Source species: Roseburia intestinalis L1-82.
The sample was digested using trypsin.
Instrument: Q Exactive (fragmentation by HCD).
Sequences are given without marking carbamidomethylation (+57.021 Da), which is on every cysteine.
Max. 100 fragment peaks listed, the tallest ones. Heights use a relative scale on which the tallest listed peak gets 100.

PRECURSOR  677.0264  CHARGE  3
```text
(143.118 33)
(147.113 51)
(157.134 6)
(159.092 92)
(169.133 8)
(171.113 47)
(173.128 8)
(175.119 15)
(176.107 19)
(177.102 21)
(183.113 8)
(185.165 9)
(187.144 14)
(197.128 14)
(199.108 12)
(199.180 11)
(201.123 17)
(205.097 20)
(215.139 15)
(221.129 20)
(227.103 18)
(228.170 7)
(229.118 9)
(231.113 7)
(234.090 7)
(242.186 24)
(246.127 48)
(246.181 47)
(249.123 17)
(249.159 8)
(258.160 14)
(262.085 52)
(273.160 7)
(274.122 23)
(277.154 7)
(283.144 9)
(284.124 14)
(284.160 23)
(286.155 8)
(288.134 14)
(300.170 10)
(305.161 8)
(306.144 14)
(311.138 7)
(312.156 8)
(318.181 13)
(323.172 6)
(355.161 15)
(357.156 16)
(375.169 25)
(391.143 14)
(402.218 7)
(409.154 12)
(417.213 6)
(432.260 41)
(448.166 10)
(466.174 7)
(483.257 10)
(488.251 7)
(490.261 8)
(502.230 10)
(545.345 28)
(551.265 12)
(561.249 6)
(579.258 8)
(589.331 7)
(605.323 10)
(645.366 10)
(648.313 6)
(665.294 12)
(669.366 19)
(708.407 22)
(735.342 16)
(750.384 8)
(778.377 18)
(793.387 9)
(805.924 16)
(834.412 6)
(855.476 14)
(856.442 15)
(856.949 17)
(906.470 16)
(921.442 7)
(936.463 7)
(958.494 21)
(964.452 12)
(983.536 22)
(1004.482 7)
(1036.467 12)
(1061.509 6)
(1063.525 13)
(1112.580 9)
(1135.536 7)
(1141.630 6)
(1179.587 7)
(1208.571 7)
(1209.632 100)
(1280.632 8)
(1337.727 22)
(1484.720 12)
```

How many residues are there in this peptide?
Peptide length = 17 residues.

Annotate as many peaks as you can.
{"143.118": "a2", "147.113": "y1", "159.092": "immonium W", "171.113": "b2", "177.102": "internal GF-CO", "199.108": "internal PE-CO", "205.097": "internal GF", "221.129": "internal FT-CO", "227.103": "internal PE", "228.170": "y2-H2O", "231.113": "internal FT-H2O", "234.090": "internal TC-CO", "242.186": "internal IK", "246.127": "internal CI-CO", "246.181": "y2", "249.123": "internal FT", "249.159": "internal YL-CO", "258.160": "internal WV-CO", "262.085": "internal TC", "274.122": "internal CI", "277.154": "internal YL", "283.144": "internal FY-CO", "284.124": "internal PEG", "286.155": "internal WV", "288.134": "internal GFT-H2O", "300.170": "b3-H2O", "306.144": "internal GFT", "311.138": "internal FY", "318.181": "b3", "355.161": "internal PEGA", "357.156": "internal TCI-H2O", "375.169": "internal TCI", "391.143": "internal FTC-H2O", "402.218": "internal CIK", "409.154": "internal FTC", "432.260": "y3", "466.174": "internal GFTC", "502.230": "internal PEGAF", "545.345": "y4", "551.265": "a5", "561.249": "b5-H2O", "579.258": "b5", "605.323": "y10++", "665.294": "internal PEGAFY", "669.366": "y11++", "708.407": "y5", "805.924": "y13++", "855.476": "y6", "856.442": "y14++", "856.949": "y14++ isotope", "958.494": "y16++", "983.536": "y8", "1112.580": "y9", "1209.632": "y10", "1337.727": "y11", "1484.720": "b13"}

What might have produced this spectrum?
1. LGFTCIKPEGAFYLWVK (confidence 0.99)

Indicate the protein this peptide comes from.
Aminotransferase (ROSINTL182_08178, C7GE26), residues 349 to 365 (not unique: other genes encoding it, 2).

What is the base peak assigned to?
m/z 1209.632 represents y10, namely the last 10 residues (PEGAFYLWVK), charge 1+.